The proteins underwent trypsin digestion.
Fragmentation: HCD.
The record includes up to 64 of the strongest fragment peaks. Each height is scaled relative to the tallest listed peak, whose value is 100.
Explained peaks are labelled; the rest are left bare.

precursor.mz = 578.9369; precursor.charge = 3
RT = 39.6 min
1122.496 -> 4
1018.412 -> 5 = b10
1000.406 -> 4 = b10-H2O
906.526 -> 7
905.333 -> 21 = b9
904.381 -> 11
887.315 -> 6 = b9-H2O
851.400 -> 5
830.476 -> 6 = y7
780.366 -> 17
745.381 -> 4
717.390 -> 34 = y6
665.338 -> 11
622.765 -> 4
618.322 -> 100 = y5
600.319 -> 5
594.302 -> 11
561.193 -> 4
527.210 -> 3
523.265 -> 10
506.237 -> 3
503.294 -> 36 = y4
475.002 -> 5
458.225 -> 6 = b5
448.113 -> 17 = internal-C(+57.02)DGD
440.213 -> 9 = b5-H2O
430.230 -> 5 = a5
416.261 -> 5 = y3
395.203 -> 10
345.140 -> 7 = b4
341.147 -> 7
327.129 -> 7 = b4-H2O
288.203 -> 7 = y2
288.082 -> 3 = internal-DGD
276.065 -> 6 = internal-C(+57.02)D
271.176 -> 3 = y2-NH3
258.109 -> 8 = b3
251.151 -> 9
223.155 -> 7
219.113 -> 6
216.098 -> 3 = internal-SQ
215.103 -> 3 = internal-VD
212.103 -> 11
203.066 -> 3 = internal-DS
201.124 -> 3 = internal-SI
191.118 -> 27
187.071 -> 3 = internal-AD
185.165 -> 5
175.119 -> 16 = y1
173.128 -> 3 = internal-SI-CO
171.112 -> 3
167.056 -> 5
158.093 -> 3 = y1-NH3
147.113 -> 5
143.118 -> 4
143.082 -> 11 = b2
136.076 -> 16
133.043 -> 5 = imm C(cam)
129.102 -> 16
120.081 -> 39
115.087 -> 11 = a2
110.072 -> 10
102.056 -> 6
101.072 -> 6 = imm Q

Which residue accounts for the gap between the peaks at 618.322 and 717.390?
The two peaks differ by 99.068; this matches valine (V), residue mass 99.068.

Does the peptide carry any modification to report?
Modified: yes (carbamidomethylation on C6).

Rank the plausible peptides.
1. AADSIC(+57.02)DGDLVDSQIR 0.99

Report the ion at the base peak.
The identity of the m/z 618.322 peak is y5: the last 5 residues (DSQIR), charge 1+.

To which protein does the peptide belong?
Replication factor C subunit 1 (RFC1, P35251), residues 911 to 926.

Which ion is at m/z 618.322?
Assignment for m/z 618.322: y5, i.e. the last 5 residues (DSQIR), charge 1+.